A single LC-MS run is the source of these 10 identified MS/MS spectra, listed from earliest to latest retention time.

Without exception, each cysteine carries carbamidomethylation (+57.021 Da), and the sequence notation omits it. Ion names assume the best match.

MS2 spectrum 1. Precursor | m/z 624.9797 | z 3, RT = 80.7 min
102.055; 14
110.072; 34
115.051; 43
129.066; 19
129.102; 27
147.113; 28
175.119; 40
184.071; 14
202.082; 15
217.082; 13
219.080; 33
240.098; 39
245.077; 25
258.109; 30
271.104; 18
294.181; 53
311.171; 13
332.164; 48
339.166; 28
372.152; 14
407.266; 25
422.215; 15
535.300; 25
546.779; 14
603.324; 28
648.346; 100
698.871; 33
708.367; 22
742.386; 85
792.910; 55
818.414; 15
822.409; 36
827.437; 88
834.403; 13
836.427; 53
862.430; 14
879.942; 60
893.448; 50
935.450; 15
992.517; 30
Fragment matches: 175.119 = y1 | 535.300 = y8²⁺ | 648.346 = y10²⁺ | 698.871 = y11²⁺ | 742.386 = y12²⁺ | 792.910 = y13²⁺ | 836.427 = y14²⁺ | 879.942 = y15²⁺ | 115.051 = b1 | 202.082 = b2 | 184.071 = b2-H2O | 271.104 = b3-H2O | 372.152 = b4-H2O | 102.055 = E immonium
Suggested sequence: (+43.01)-ASSTSTPEPTRKPWER 99%
Molecular formula: C79H125N25O28
Monoisotopic mass: 1871.9126 Da
Organism: Homo sapiens
Measured neutral mass: 1871.917 Da

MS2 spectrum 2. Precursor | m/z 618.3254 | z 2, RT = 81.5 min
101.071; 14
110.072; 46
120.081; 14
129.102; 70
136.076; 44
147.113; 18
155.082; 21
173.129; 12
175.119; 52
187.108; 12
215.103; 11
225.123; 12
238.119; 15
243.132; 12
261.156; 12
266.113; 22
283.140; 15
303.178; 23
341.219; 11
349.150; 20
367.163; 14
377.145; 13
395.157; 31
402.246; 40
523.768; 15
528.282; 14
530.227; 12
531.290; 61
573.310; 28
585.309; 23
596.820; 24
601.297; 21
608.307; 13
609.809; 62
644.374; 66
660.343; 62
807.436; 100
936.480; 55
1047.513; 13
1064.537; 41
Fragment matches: 175.119 = y1 | 303.178 = y2 | 402.246 = y3 | 531.290 = y4 | 644.374 = y5 | 807.436 = y6 | 936.480 = y7 | 1064.537 = y8 | 1047.513 = y8-NH3 | 523.768 = y8-H2O²⁺ | 283.140 = b2-NH3 | 609.809 = precursor-NH3²⁺ | 225.123 = LE-H2O internal | 243.132 = LE internal | 101.071 = Q immonium | 136.076 = Y immonium
Suggested sequence: (+43.01)-KQEYLEVQR 99%
Molecular formula: C53H86N16O18
Monoisotopic mass: 1234.6306 Da
Organism: Homo sapiens
Measured neutral mass: 1234.636 Da

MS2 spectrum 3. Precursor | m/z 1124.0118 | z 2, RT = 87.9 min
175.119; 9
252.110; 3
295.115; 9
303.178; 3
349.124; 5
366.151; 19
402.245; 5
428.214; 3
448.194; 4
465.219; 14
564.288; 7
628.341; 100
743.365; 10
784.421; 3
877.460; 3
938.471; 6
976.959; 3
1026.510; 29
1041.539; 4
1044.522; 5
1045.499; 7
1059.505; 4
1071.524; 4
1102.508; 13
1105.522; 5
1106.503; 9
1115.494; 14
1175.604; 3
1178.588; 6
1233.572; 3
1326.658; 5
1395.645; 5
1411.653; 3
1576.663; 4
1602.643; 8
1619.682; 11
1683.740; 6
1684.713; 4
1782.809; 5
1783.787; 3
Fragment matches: 175.119 = y1 | 303.178 = y2 | 402.245 = y3 | 628.341 = y5 | 743.365 = y6 | 1041.539 = y9 | 1178.588 = y10 | 1395.645 = y12 | 1683.740 = y14 | 1782.809 = y15 | 976.959 = y17²⁺ | 1045.499 = y18²⁺ | 295.115 = b2 | 366.151 = b3 | 465.219 = b4 | 564.288 = b5 | 1619.682 = b14 | 349.124 = b3-NH3 | 448.194 = b4-NH3 | 1602.643 = b14-NH3 | 1115.494 = precursor-NH3²⁺ | 252.110 = HN internal
Suggested sequence: (+43.01)-NHAVVCQGCHNAIDPEVQR 99%
Molecular formula: C90H143N33O31S2
Monoisotopic mass: 2246.0069 Da
Organism: Homo sapiens
Measured neutral mass: 2246.009 Da

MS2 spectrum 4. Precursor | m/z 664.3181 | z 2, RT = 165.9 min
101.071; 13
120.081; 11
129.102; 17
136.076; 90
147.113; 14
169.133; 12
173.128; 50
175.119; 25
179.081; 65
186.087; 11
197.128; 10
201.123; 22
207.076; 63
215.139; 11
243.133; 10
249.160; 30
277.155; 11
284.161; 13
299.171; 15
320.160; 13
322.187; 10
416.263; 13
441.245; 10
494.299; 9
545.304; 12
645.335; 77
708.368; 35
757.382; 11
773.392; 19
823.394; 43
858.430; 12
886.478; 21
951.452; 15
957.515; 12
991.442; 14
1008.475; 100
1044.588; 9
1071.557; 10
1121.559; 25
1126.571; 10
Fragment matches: 175.119 = y1 | 416.263 = y3 | 545.304 = y4 | 708.368 = y5 | 823.394 = y6 | 951.452 = y7 | 1008.475 = y8 | 1121.559 = y9 | 207.076 = b1 | 320.160 = b2 | 991.442 = y8-NH3 | 179.081 = a1 | 186.087 = GQ internal | 299.171 = LGQ internal | 101.071 = Q immonium | 136.076 = Y immonium
Suggested sequence: (+43.01)-YLGQDYEQLR 99%
Molecular formula: C58H86N16O20
Monoisotopic mass: 1326.6204 Da
Organism: Homo sapiens
Measured neutral mass: 1326.622 Da

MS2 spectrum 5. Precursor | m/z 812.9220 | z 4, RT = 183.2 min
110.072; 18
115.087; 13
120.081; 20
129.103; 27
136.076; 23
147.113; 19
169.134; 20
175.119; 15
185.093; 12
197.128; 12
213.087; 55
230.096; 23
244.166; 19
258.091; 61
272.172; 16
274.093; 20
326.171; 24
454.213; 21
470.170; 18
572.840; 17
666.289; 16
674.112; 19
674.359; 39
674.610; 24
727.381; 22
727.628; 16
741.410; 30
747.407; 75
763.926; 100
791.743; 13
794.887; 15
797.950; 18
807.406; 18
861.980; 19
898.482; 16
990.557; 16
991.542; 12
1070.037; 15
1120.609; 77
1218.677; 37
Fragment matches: 175.119 = y1 | 572.840 = y11²⁺ | 741.410 = y14²⁺ | 797.950 = y15²⁺ | 861.980 = y16²⁺ | 990.557 = y19²⁺ | 1120.609 = y21²⁺ | 747.407 = y21³⁺ | 1218.677 = y23²⁺ | 898.482 = y25³⁺ | 213.087 = b2-H2O | 326.171 = b3-H2O | 169.134 = PV-CO internal | 197.128 = PV internal | 230.096 = PC-CO internal | 258.091 = PC internal | 454.213 = PCPV internal | 470.170 = PDPC internal | 666.289 = PDPCPV internal | 110.072 = H immonium | 136.076 = Y immonium
Suggested sequence: ETLPDPCPVPYGSLQLAEHPHALAGRPGLR 90%
Molecular formula: C144H226N42O42S
Monoisotopic mass: 3247.6561 Da
Organism: Homo sapiens
Measured neutral mass: 3247.659 Da

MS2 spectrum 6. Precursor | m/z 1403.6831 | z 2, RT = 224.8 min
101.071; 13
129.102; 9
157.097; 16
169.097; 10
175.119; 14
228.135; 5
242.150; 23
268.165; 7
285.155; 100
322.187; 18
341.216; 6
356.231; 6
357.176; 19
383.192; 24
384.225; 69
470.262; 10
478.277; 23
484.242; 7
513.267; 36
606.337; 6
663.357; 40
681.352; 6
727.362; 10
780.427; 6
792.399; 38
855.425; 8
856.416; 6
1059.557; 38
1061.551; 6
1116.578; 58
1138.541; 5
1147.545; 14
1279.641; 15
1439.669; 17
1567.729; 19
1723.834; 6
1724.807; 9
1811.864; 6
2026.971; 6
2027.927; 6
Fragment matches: 175.119 = y1 | 322.187 = y2 | 478.277 = y4 | 606.337 = y5 | 663.357 = y6 | 792.399 = y7 | 1059.557 = y10 | 1116.578 = y11 | 1279.641 = y12 | 1439.669 = y13 | 1567.729 = y14 | 1723.834 = y16 | 1147.545 = y22²⁺ | 157.097 = b1 | 285.155 = b2 | 384.225 = b3 | 513.267 = b4 | 681.352 = b6 | 780.427 = b7 | 1138.541 = y22-H2O²⁺ | 129.102 = a1 | 356.231 = a3 | 169.097 = PA internal | 228.135 = QV internal | 268.165 = PAV internal | 357.176 = QVE internal | 383.192 = PAVD internal | 484.242 = PAVDT internal | 101.071 = Q immonium
Suggested sequence: (+43.01)-LQVEPAVDTSGVQCYGPGIEGQGVFR 99%
Molecular formula: C121H188N34O41S
Monoisotopic mass: 2805.3392 Da
Organism: Homo sapiens
Measured neutral mass: 2805.352 Da

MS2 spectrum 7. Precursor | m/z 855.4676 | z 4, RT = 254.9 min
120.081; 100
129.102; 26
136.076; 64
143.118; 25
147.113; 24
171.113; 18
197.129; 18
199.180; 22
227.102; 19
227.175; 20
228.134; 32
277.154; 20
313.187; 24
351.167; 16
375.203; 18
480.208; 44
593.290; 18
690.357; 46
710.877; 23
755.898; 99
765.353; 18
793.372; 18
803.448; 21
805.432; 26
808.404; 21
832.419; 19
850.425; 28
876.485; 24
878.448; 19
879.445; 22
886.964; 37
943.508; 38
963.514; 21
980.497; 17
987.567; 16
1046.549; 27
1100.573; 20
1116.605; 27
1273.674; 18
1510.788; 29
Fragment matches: 147.113 = y1 | 876.485 = y7 | 963.514 = y8 | 1100.573 = y9 | 1510.788 = y13 | 755.898 = y13²⁺ | 805.432 = y14²⁺ | 886.964 = y15²⁺ | 943.508 = y16²⁺ | 171.113 = b2 | 850.425 = b9 | 1046.549 = b11 | 1273.674 = b13 | 129.102 = y1-H2O | 878.448 = y15-NH3²⁺ | 832.419 = b9-H2O | 143.118 = a2 | 197.129 = PV internal | 199.180 = LL-CO internal | 227.102 = PE internal | 227.175 = LL internal | 228.134 = LN internal | 277.154 = LY internal | 375.203 = LNF internal | 120.081 = F immonium | 136.076 = Y immonium
Suggested sequence: LGSSAASLYPVLNFLLYVPELAHSPLYIQDK 90%
Molecular formula: C162H248N36O45
Monoisotopic mass: 3417.8224 Da
Organism: Homo sapiens
Measured neutral mass: 3417.841 Da

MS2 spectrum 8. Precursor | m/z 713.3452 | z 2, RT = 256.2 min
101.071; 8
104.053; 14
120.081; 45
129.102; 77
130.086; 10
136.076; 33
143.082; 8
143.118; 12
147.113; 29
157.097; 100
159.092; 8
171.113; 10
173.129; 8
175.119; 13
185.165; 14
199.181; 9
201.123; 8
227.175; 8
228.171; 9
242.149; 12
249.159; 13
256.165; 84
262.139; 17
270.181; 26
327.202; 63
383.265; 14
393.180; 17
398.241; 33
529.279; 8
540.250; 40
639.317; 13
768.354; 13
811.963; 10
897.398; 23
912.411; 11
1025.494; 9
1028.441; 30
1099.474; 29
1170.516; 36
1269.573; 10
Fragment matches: 147.113 = y1 | 262.139 = y2 | 393.180 = y3 | 540.250 = y4 | 639.317 = y5 | 768.354 = y6 | 897.398 = y7 | 1028.441 = y8 | 1099.474 = y9 | 1170.516 = y10 | 1269.573 = y11 | 157.097 = b1 | 256.165 = b2 | 327.202 = b3 | 398.241 = b4 | 529.279 = b5 | 130.086 = y1-NH3 | 129.102 = a1 | 228.171 = a2 | 143.082 = AA internal | 143.118 = VA-CO internal | 171.113 = VA internal | 242.149 = VAA internal | 104.053 = M immonium | 120.081 = F immonium
Suggested sequence: (+43.01)-LVAAMEEVFMDK 99%
Molecular formula: C62H100N14O20S2
Monoisotopic mass: 1424.6680 Da
Organism: Homo sapiens
Measured neutral mass: 1424.676 Da

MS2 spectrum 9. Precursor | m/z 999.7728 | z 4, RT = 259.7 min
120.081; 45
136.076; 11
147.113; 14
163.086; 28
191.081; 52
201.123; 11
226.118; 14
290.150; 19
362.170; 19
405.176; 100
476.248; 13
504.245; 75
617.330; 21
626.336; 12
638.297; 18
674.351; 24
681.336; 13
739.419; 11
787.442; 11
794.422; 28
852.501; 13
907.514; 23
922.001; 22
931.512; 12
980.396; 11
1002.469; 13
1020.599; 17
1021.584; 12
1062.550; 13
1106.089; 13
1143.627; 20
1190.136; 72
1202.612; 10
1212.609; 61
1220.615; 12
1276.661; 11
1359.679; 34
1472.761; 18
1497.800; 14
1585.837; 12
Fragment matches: 1002.469 = y8 | 1212.609 = y10 | 1359.679 = y11 | 1472.761 = y12 | 1585.837 = y13 | 1106.089 = y19²⁺ | 1190.136 = y21²⁺ | 191.081 = b1 | 290.150 = b2 | 405.176 = b3 | 504.245 = b4 | 617.330 = b5 | 674.351 = b6 | 787.442 = b7 | 163.086 = a1 | 476.248 = a4 | 201.123 = SL internal | 626.336 = PACALL internal | 120.081 = F immonium
Suggested sequence: (+43.01)-FVDVLGLEEESLGSVPAPACALLLLFPLTAQHENFR 90%
Molecular formula: C182H283N45O54S
Monoisotopic mass: 3995.0503 Da
Organism: Homo sapiens
Measured neutral mass: 3995.062 Da

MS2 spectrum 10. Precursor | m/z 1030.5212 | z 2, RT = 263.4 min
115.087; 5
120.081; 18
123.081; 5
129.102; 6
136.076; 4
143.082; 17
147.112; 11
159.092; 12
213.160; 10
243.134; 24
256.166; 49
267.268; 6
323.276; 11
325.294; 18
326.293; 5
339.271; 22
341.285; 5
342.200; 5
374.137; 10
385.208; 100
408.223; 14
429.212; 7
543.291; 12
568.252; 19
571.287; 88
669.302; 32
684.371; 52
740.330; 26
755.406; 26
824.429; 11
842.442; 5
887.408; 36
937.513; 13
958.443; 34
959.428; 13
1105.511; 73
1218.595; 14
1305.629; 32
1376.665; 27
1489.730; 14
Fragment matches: 147.112 = y1 | 408.223 = y4 | 568.252 = y5 | 669.302 = y6 | 887.408 = y8 | 958.443 = y9 | 1105.511 = y10 | 1218.595 = y11 | 1305.629 = y12 | 1376.665 = y13 | 143.082 = b1 | 256.166 = b2 | 385.208 = b3 | 571.287 = b4 | 684.371 = b5 | 755.406 = b6 | 842.442 = b7 | 129.102 = y1-H2O | 824.429 = b7-H2O | 937.513 = b8-H2O | 115.087 = a1 | 543.291 = a4 | 243.134 = LE internal | 429.212 = LEW internal | 120.081 = F immonium | 159.092 = W immonium
Suggested sequence: (+43.01)-VLEWIASIFAFATCGGFK 99%
Molecular formula: C98H142N22O25S
Monoisotopic mass: 2059.0237 Da
Organism: Homo sapiens
Measured neutral mass: 2059.028 Da

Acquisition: Species sampled: Homo sapiens. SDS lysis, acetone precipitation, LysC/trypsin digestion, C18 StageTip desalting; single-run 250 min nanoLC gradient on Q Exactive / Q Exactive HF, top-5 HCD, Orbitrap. Sample conditions: material: cell line; strain: KURAMOCHI. Digestion protease: trypsin. Frag. method: HCD.